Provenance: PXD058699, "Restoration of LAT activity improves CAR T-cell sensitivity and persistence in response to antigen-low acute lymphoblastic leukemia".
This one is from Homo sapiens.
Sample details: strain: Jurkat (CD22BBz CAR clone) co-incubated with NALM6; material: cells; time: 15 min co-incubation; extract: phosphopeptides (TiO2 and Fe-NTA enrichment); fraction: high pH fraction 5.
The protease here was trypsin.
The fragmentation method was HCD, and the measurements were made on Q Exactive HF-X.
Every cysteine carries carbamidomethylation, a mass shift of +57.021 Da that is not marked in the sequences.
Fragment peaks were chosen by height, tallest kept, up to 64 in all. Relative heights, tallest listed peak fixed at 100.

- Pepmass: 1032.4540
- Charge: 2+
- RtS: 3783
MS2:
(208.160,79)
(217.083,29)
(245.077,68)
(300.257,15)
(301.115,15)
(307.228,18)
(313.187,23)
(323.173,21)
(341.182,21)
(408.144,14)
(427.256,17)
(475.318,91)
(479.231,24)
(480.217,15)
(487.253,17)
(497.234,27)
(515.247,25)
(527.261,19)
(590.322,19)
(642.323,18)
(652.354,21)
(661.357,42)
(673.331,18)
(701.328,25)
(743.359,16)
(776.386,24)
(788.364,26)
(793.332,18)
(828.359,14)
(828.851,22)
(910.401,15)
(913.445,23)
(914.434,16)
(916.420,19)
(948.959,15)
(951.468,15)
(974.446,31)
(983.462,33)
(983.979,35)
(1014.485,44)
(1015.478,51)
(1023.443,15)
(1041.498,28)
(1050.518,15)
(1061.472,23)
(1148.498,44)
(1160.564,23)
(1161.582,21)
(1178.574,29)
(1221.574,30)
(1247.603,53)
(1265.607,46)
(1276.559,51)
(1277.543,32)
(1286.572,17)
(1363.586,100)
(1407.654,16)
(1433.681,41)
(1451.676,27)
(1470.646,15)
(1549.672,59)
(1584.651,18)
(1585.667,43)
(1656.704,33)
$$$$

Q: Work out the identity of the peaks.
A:
208.16 y2
307.23 y3
475.32 y5
642.32 y6
743.36 y7
974.45 y9
1061.47 y10
1148.50 y11
1276.56 y13
1363.59 y14
1549.67 y15
515.25 b6
701.33 b7
788.36 b8
916.42 b10
1050.52 y11-H3PO4
1178.57 y13-H3PO4
1265.61 y14-H3PO4
1451.68 y15-H3PO4
301.12 b4-H2O
497.23 b6-H2O
487.25 a6
673.33 a7
983.46 precursor-H3PO4^2
1023.44 precursor-H2O^2
341.18 internal-SGPV
527.26 internal-PVWSG

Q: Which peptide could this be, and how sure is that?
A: SSSGPVWSGASSACTS[Phospho]PAVGK[Label:2H(4)] (prob. 95%)

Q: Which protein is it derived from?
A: G2 and S phase-expressed protein 1 (GTSE1, Q9NYZ3), residues 330 to 350.

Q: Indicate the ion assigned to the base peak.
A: m/z 1363.586: y14, the last 14 residues (SGASSACTSPAVGK), charge 1+.